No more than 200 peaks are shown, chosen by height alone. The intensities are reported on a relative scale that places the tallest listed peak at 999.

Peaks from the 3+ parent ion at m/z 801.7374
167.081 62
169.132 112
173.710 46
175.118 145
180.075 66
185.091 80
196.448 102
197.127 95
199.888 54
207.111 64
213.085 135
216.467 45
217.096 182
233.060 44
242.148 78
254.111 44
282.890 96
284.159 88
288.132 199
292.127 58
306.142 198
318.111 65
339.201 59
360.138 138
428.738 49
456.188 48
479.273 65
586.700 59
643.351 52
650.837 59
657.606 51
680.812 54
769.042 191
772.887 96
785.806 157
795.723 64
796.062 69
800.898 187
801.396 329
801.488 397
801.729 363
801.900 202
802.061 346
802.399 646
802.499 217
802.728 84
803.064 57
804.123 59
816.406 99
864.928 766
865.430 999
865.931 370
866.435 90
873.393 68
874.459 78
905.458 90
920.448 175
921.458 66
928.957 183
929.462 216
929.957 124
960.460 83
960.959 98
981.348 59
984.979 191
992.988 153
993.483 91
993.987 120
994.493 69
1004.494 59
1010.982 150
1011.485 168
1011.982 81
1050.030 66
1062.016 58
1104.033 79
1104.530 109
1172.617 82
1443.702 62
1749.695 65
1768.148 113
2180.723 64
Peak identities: y18 2+ M+1 at 865.430, y18 2+ at 864.928, precursor 3+ M+2 at 802.399, y18 2+ M+2 at 865.931, precursor 3+ at 801.729, precursor 3+ M+1 at 802.061, y19 2+ M+1 at 929.462, b3-H2O at 288.132, b3 at 306.142, y19 2+ at 928.957, b2-H2O at 217.096, y19-NH3 2+ at 920.448, y20 2+ at 992.988, y1 at 175.118, y19 2+ M+2 at 929.957, y20 2+ M+2 at 993.987, y17 2+ at 816.406, y16 2+ at 772.887, y20 2+ M+1 at 993.483, y18 2+ M+3 at 866.435, precursor 3+ M+3 at 802.728, precursor-H2O 3+ M+1 at 796.062, y20 2+ M+3 at 994.493, precursor-H2O 3+ at 795.723, a2 at 207.111, y8 2+ at 428.738
Candidate: FSALQQPSSSAGSALDSGGRVPQR (0.90)
PTMs: none | Chemical formula: C100H163N33O36 | Calculated monoisotopic mass: 2402.1938 Da | Intensity explained: 52% | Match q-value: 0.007 | Protein match: Eukaryotic translation initiation factor 4 gamma 1 (EIF4G1, A0A671XZG8) | Protein positions: 1255-1278 | Species: Sparus aurata | Residues whose order the peaks leave open: F1-A3, S9-D16, S17-Q23

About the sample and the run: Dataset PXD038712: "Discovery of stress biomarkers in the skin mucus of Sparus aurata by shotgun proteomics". The sample comes from Sparus aurata. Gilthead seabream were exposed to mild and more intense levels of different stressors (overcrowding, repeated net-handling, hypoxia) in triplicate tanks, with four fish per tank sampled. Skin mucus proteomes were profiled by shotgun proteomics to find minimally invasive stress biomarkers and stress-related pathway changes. Conditions of this sample: material: skin mucus; treatment: hypoxia. Protease used: trypsin. Instrument | Q Exactive.